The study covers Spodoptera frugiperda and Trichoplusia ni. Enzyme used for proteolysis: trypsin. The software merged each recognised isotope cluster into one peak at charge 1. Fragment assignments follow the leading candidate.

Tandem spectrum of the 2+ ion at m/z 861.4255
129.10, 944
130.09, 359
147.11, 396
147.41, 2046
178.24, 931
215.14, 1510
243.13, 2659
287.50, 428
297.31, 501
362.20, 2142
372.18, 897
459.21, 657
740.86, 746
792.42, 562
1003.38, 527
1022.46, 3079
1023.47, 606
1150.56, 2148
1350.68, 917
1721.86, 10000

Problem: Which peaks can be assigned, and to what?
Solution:
mz,ion
147.11,y1
362.20,y3
792.42,y7
1022.46,y9
1150.56,y10
1350.68,y12
243.13,b2
372.18,b3
459.21,b4
129.10,y1-18
130.09,y1-17
215.14,a2

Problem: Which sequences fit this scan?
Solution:
* LEESLKDDSLTESQK	firm

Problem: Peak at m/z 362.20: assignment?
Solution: The peak at m/z 362.20 is the ion y3, which here means the last 3 residues (SQK), charge 1+.

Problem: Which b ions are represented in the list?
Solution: b2, b3 and b4.

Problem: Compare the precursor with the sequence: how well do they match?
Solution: The error is -0.1 ppm, given a calculated m/z of 861.4256.